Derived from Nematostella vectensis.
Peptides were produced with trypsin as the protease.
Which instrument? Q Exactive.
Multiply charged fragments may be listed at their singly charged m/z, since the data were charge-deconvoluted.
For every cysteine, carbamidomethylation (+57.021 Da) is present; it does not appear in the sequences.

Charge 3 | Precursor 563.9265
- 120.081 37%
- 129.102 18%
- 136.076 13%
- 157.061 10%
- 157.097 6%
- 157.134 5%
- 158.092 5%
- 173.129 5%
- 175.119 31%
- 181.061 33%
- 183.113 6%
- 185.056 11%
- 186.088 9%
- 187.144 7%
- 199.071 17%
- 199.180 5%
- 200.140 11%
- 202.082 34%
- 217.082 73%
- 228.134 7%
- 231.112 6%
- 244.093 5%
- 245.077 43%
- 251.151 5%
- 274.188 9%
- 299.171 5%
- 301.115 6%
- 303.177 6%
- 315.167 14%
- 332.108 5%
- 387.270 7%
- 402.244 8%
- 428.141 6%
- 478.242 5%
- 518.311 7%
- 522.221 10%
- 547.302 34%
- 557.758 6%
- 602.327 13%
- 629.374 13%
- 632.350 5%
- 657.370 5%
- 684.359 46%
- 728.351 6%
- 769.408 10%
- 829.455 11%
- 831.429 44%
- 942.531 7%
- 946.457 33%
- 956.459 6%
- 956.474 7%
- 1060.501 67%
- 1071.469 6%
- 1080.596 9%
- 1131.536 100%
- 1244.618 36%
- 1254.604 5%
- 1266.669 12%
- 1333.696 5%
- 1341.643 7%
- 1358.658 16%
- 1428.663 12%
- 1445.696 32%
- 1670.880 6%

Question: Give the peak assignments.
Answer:
m/z 175.119: y_1 +R
m/z 274.188: y_2 +V
m/z 387.270: y_3 +L
m/z 547.302: y_4 +C
m/z 684.359: y_5 +H
m/z 831.429: y_6 +F
m/z 946.457: y_7 +N(deam)
m/z 1060.501: y_8 +N
m/z 1131.536: y_9 +A
m/z 1244.618: y_10 +L
m/z 1358.658: y_11 +N
m/z 1445.696: y_12 +S
m/z 245.077: b_2 +DE
m/z 332.108: b_3 +S
m/z 158.092: y_1-NH3
m/z 557.758: y_9-NH3++
m/z 1341.643: y_11-NH3
m/z 1428.663: y_12-NH3
m/z 428.141: b_4-H2O
m/z 217.082: a_2
m/z 186.088: internal AN
m/z 200.140: internal NL-CO
m/z 202.082: internal SN
m/z 228.134: internal NL
m/z 299.171: internal NLA
m/z 301.115: internal ANN(deam)
m/z 315.167: internal SNL
m/z 120.081: immonium F

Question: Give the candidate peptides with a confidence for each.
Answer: DESNLANN(deam)FHCLVR, highly likely, 95%

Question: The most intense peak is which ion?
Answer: The ion at m/z 1131.536 is y_9, corresponding to the last 9 residues (ANNFHCLVR), charge 1+.

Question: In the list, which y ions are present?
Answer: y1, y2, y3, y4, y5, y6, y7, y8, y9, y10, y11 and y12.

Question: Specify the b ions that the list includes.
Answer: b2 and b3.

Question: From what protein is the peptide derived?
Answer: Uncharacterized protein (NEMVEDRAFT_v1g233699, A7SXL2), residues 197 to 210.